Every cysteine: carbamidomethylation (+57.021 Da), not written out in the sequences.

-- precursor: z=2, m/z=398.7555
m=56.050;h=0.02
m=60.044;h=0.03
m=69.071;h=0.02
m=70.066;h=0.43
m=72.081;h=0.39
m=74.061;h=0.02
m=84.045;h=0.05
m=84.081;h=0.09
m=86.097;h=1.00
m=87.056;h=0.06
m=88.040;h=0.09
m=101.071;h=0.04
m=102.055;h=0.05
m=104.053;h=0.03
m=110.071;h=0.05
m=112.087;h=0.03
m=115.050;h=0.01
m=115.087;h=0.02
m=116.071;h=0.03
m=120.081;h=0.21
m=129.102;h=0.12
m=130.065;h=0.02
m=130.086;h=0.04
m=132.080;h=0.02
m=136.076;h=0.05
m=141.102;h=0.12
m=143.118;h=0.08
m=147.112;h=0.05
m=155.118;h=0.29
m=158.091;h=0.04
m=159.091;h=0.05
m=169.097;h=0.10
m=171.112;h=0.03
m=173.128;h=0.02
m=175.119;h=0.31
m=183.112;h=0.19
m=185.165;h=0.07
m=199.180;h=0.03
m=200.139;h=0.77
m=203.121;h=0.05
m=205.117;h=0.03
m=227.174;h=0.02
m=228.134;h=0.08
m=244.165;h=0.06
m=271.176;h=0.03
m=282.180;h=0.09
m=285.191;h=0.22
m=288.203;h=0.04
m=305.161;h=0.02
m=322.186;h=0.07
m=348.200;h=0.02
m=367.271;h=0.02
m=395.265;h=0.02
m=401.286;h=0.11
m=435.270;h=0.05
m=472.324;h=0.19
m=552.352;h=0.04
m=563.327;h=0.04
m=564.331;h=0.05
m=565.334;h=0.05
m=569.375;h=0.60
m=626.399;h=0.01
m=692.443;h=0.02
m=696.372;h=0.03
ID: NLPALIR [moderate]
Observed mass: 795.496 Da
Assignments: [(175.119, "y1"), (288.203, "y2"), (401.286, "y3"), (472.324, "y4"), (569.375, "y5"), (285.191, "y5^2"), (228.134, "b2"), (158.091, "y1-17"), (271.176, "y2-17"), (552.352, "y5-17"), (87.056, "a1"), (200.139, "a2"), (141.102, "internal-PA-28"), (169.097, "internal-PA"), (199.180, "internal-LI-28"), (227.174, "internal-LI"), (282.180, "internal-LPA"), (395.265, "internal-LPAL"), (70.066, "immonium P"), (86.097, "immonium L/I"), (112.087, "immonium R-17")]

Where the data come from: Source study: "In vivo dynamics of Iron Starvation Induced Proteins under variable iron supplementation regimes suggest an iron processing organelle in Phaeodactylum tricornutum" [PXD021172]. This one is from Phaeodactylum tricornutum. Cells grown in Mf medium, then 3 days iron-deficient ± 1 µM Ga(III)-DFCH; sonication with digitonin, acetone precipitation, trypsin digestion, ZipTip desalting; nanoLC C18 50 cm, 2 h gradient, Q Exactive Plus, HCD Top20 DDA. Recorded for this sample: material: cells. The proteins were cleaved with trypsin. Data acquired on Q Exactive Plus.